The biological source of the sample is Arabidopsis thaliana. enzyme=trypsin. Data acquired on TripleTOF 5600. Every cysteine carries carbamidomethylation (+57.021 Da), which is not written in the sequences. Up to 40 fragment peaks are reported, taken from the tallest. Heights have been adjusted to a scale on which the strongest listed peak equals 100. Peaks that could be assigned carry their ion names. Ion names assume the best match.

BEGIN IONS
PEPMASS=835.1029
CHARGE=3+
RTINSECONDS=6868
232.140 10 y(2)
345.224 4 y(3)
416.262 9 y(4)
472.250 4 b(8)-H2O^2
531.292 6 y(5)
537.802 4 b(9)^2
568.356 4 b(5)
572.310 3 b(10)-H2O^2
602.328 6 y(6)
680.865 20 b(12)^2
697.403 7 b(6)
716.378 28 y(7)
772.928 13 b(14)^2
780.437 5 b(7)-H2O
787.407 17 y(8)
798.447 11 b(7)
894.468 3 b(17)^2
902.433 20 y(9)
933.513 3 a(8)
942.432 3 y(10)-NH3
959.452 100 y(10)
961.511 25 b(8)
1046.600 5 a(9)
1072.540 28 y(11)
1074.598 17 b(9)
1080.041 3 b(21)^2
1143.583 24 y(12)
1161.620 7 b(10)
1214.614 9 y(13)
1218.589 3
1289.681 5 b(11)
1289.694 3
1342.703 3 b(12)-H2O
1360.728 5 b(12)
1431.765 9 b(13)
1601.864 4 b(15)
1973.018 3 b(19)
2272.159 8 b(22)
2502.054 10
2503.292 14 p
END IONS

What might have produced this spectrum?
1) RVQLAETYLSQAALGDANADAIGR, 99%

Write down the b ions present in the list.
b5, b6, b7, b8, b9, b10, b11, b12, b13, b14, b15, b17, b19, b21 and b22.

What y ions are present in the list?
y2, y3, y4, y5, y6, y7, y8, y9, y10, y11, y12 and y13.